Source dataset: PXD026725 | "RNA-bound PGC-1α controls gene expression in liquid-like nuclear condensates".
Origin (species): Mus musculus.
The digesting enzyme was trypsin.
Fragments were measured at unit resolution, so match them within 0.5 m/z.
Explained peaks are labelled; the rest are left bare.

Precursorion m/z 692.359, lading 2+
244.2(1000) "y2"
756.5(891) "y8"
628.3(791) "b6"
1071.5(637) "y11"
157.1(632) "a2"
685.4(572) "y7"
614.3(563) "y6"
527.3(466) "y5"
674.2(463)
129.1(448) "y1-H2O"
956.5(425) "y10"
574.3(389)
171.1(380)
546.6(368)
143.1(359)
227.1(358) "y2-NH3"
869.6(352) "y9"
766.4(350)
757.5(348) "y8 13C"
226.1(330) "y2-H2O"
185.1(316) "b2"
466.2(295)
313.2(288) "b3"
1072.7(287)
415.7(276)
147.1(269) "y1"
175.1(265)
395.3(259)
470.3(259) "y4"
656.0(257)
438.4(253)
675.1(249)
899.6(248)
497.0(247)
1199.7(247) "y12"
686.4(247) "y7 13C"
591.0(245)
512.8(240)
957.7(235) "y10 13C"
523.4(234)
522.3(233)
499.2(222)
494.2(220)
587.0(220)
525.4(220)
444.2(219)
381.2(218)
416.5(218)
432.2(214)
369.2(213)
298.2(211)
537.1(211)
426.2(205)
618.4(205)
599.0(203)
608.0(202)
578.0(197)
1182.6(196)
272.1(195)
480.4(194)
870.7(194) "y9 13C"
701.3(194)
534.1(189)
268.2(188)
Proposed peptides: {"ALQDSLAASGPEPK": "99%"}
PTMs: none
Molecular formula: C59H98N16O22
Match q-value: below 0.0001
Source protein: Microtubule-associated serine/threonine-protein kinase 4 (Mast4, Q811L6)
Species: Mus musculus
Order not fixed by the main ion series: A1-L2, P11-E12